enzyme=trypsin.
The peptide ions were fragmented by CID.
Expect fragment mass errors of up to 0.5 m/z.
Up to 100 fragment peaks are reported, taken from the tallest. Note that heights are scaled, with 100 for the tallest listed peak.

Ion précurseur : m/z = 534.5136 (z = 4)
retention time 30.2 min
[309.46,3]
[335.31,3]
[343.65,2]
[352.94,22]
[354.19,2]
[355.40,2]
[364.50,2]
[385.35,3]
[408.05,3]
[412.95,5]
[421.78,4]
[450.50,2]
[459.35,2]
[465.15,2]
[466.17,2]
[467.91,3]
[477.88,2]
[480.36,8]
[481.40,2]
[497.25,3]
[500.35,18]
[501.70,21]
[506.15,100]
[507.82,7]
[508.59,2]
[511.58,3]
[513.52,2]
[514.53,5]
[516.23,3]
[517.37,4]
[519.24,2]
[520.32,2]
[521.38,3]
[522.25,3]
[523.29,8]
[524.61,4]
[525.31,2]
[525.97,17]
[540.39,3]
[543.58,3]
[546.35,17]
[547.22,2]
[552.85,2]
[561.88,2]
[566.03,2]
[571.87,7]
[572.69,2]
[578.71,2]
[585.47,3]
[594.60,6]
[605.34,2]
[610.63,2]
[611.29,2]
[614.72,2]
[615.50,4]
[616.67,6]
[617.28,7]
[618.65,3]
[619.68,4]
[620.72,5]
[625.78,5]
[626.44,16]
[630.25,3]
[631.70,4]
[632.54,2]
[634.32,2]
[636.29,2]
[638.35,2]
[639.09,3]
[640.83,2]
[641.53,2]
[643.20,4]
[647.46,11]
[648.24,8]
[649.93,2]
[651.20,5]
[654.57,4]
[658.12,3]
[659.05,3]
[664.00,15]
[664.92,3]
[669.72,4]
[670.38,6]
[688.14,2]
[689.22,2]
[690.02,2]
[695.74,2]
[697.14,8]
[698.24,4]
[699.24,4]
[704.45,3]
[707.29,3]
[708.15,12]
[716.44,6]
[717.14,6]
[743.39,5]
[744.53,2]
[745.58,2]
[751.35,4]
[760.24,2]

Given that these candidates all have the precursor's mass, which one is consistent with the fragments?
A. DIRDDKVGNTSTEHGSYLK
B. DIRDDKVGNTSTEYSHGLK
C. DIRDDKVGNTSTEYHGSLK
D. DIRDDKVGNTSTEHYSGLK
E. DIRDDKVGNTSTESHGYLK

Option E. Count of matched b and y ions: 25 for A, 23 for B, 23 for C, 24 for D and 29 for E.

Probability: 0.99
Peak assignments: y6++ = 352.94 | b3 = 385.35 | y4 = 480.36 | y4 13C = 481.40 | b4 = 500.35 | y15+++ = 546.35 | y12++ = 647.46 | b18+++ = 664.00 | y13++ = 697.14 | y6 = 704.45 | b6 = 743.39 | b6 13C = 744.53